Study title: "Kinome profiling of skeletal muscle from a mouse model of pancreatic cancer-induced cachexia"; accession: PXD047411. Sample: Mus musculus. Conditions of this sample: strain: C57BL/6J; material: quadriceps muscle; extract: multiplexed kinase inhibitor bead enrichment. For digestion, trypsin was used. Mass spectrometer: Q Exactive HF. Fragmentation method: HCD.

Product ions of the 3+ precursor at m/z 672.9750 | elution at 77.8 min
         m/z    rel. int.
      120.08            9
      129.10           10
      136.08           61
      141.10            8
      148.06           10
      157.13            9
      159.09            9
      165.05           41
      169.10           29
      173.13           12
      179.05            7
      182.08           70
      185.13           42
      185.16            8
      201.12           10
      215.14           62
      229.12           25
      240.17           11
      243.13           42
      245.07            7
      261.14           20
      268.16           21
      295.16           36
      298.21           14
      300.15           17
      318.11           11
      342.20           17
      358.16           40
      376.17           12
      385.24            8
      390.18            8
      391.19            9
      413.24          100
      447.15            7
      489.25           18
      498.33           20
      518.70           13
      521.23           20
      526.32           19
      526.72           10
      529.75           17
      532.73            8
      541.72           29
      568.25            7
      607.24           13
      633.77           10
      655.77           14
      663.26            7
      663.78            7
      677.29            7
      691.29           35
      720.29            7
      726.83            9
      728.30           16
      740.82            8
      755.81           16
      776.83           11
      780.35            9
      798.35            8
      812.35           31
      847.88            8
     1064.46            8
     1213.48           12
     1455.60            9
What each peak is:
182.08 y1
215.14 a2
136.08 Y immonium
243.13 b2
358.16 b3
295.16 y2
812.35 b14(2+)
268.16 int PAV
489.25 int THLH
728.30 b12(2+)
776.83 b13(2+)
318.11 int DMA
1455.60 b12
663.78 b11(2+)
447.15 int EDMA
Peptide call: IEDMAMM[Oxidation]THLHEPAVLY (65%); IEDMAM[Oxidation]MTHLHEPAVLY (25%); IEDM[Oxidation]AMMTHLHEPAVLY (10%)
Observed mass: 2015.903 Da